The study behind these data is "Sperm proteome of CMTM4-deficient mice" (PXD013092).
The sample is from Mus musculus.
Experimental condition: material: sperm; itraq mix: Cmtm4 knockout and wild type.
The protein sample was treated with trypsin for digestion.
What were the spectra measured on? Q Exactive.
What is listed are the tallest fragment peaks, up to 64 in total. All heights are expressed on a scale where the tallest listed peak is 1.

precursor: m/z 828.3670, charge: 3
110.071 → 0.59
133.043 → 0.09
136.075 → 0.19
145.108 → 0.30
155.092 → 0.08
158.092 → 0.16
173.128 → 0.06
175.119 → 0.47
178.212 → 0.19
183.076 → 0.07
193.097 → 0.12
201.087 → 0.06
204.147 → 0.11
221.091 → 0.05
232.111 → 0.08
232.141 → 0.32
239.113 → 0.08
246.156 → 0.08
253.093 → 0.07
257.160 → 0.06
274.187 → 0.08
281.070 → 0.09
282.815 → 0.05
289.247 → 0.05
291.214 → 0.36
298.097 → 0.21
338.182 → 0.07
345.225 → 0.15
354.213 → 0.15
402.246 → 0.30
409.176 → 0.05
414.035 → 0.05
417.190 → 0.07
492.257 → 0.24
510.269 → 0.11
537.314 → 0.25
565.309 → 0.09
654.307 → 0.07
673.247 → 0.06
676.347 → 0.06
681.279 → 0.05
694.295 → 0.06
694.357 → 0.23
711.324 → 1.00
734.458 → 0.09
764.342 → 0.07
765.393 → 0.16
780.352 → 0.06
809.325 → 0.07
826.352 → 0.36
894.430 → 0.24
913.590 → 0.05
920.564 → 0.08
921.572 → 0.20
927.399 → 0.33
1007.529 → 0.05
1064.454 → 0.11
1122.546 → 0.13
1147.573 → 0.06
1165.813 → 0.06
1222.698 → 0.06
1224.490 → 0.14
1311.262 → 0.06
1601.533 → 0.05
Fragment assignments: 110.071 (immonium H), 133.043 (immonium C(cam)), 136.075 (immonium Y), 145.108 (tag ion), 158.092 (y1-NH3), 175.119 (y1), 183.076 (int(EA-H2O)), 193.097 (int(GY-CO)), 201.087 (int(EA)), 204.147 (a1), 221.091 (int(GY)), 232.141 (b1), 239.113 (int(HT)), 253.093 (int(DH)), 257.160 (y2-NH3), 274.187 (y2), 298.097 (int(HC(cam))), 345.225 (b2), 402.246 (b3), 417.190 (y3-NH3), 537.314 (a4), 565.309 (b4), 654.307 (y5), 676.347 (b5-H2O), 681.279 (y11 2+), 694.295 (y6-NH3), 694.357 (b5), 711.324 (y6), 765.393 (b6), 809.325 (y7-NH3), 826.352 (y7), 894.430 (b7), 927.399 (y8), 1007.529 (b8), 1064.454 (y9), 1122.546 (b9), 1224.490 (y10)
Plausible peptides:
- (itraq4)-SIGYEAELDHC(cam)HTN(deam)GGYC(cam)VR | 0.99
Formula: C101[13C]3H155N30[15N]O36S2 | Precursor error: +1.1 ppm | Cleavages seen: 17 of 19 | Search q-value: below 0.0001 | Protein match: Beta-defensin 2 (Defb2, P82020) | Location: 27-46 | Precursor neutral mass: 2482.079 Da